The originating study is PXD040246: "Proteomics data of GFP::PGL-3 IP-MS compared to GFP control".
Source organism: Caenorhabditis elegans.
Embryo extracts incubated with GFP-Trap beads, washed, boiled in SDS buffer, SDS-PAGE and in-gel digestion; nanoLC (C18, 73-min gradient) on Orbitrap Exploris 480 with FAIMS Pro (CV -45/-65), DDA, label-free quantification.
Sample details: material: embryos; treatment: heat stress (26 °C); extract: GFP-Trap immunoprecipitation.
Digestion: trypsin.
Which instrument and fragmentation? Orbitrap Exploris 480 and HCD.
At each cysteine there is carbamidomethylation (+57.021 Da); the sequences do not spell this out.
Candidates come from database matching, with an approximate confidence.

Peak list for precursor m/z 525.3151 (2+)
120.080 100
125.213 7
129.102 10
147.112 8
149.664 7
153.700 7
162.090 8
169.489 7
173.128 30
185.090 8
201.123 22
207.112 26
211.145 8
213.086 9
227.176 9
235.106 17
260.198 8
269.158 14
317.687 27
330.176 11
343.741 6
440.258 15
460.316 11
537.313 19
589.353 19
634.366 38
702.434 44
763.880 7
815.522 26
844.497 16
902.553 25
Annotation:
immonium F: 120.080
y1-H2O: 129.102
y1: 147.112
int SI-CO: 173.128
int SI: 201.123
a2: 207.112
int IL: 227.176
b2: 235.106
y2: 260.198
b3-H2O: 330.176
y4: 460.316
y5: 589.353
y6: 702.434
y7: 815.522
y8: 902.553
Proposed peptide: FSILETVLK
Estimated confidence: high
Molecular formula: C50H84N10O14; Calculated monoisotopic mass: 1048.6168 Da; Error: -1.1 ppm; Matched intensity: 64%; Bonds covered: 7 of 8; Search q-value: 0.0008; Taxon: Caenorhabditis elegans; Residues the ladder does not order: T6-V7